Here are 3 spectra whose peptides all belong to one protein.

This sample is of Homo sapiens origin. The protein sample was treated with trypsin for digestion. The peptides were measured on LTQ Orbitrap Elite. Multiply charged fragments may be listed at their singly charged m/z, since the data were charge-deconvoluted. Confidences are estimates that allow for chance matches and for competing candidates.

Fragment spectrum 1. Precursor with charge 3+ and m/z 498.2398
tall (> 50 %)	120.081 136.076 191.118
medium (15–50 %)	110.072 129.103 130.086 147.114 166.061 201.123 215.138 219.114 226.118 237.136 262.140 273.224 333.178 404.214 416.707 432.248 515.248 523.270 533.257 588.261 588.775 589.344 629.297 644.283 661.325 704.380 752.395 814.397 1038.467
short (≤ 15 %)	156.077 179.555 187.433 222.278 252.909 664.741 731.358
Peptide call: AFVHFETQEAADK (high, 99%)
Fragment matches: 110.07 = Imm-H; 120.08 = Imm-F; 129.10 = y1-H2O; 130.09 = y1-NH3; 147.11 = y1; 191.12 = a2; 219.11 = b2; 237.14 = internal VH; 262.14 = y2; 333.18 = y3; 404.21 = y4; 416.71 = b7++; 515.25 = y5-H2O; 533.26 = y5; 588.26 = y10++; 629.30 = y11-NH3++; 644.28 = y6-NH3; 661.33 = y6; 731.36 = b6; 814.40 = b7-H2O; 1038.47 = y9

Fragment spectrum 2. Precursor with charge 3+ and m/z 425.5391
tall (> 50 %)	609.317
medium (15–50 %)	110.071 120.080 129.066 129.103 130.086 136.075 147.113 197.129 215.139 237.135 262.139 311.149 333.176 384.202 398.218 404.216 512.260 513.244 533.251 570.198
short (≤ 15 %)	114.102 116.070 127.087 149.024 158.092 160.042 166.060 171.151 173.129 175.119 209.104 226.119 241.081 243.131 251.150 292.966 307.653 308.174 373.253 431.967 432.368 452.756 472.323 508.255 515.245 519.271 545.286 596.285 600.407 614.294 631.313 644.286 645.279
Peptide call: VHFETQEAADK (high, 99%)
Fragment matches: 110.07 = Imm-H; 120.08 = Imm-F; 129.10 = y1-H2O; 130.09 = y1-NH3; 147.11 = y1; 237.14 = b2; 262.14 = y2; 307.65 = b5++; 333.18 = y3; 384.20 = b3; 404.22 = y4; 513.24 = b4; 515.25 = y5-H2O; 533.25 = y5; 596.29 = b5-H2O; 614.29 = b5; 644.29 = y6-NH3

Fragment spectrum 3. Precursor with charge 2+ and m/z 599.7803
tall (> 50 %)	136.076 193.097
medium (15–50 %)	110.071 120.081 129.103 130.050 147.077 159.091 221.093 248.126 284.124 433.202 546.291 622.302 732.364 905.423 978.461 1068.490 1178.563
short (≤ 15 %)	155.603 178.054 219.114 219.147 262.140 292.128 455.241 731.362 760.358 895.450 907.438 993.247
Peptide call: GYAFVHFETQ (high, 99%)
Fragment matches: 110.07 = Imm-H; 120.08 = Imm-F; 130.05 = y1-NH3; 136.08 = Imm-Y; 147.08 = y1; 193.10 = a2; 219.11 = internal AF; 221.09 = b2; 248.13 = y2; 292.13 = b3; 455.24 = internal AFVH; 760.36 = y6; 907.44 = y7; 978.46 = y8

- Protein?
  Polyadenylate-binding protein 4 (PABPC4, Q13310).

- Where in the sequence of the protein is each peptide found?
  GYAFVHFETQ (139-148), AFVHFETQEAADK (141-153), VHFETQEAADK (143-153).

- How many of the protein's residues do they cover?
  15 out of 644 residues (2%).